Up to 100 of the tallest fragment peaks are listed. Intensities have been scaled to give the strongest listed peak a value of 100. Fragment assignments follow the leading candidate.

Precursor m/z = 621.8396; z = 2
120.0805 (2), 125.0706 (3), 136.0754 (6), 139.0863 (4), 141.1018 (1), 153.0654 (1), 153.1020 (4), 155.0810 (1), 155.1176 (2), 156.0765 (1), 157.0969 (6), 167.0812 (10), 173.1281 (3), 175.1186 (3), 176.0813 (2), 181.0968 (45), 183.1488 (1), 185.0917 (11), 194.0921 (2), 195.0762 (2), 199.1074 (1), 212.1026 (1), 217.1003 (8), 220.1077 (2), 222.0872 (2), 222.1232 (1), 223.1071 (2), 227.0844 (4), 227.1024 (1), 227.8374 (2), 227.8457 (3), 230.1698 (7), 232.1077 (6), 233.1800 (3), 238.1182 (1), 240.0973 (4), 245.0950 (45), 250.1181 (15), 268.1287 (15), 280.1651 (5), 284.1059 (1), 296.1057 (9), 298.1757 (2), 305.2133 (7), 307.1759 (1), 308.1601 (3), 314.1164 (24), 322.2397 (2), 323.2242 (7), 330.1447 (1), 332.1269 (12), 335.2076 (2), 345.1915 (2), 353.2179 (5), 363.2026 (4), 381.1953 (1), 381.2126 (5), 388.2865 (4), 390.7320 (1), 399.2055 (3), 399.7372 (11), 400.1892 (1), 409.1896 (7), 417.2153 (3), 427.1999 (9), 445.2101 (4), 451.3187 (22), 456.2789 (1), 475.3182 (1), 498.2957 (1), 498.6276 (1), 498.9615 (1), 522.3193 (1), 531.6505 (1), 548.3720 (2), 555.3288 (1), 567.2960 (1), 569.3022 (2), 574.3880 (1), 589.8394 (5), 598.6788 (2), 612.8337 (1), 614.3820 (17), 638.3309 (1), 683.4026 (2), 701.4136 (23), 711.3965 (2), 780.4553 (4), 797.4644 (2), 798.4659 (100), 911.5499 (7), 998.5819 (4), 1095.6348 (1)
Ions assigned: 451.3187 y1 +K(+304.21) | 614.3820 y2 +Y | 701.4136 y3 +S | 798.4659 y4 +P | 399.7372 y4++ | 911.5499 y5 +L | 456.2789 y5++ | 998.5819 y6 +S | 1095.6348 y7 +P | 245.0950 b2 +M(+15.99)P | 332.1269 b3 +S | 445.2101 b4 +L | 683.4026 y3-H2O | 780.4553 y4-H2O | 390.7320 y4-H2O++ | 181.0968 b2-CH4SO | 227.0844 b2-H2O | 268.1287 b3-CH4SO | 314.1164 b3-H2O | 381.2126 b4-CH4SO | 427.1999 b4-H2O | 217.1003 a2 | 417.2153 a4 | 589.8394 p-CH4SO++ | 612.8337 p-H2O++ | 157.0969 internal-PS-CO | 167.0812 internal-PS-H2O | 185.0917 internal-PS | 280.1651 internal-PSL-H2O | 298.1757 internal-PSL | 136.0754 immonium Y | 305.2133 intact tag
Likeliest peptide: M(+15.99)PSLPSYK(+304.21), probability 0.99
Mods: oxidation on M1 and a TMTpro tag on K8
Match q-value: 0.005
From protein: Transketolase (TKT, P29401)
Position in protein: 303-310
Precursor neutral mass: 1241.665 Da
Residues whose order the peaks leave open: none

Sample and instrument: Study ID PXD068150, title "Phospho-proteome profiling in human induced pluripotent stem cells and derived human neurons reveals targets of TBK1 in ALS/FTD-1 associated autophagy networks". Origin (species): Homo sapiens. Sample conditions: method: TMTpro 18-plex, Orbitrap HCD MS2. Protease: trypsin. Precursors were fragmented using HCD.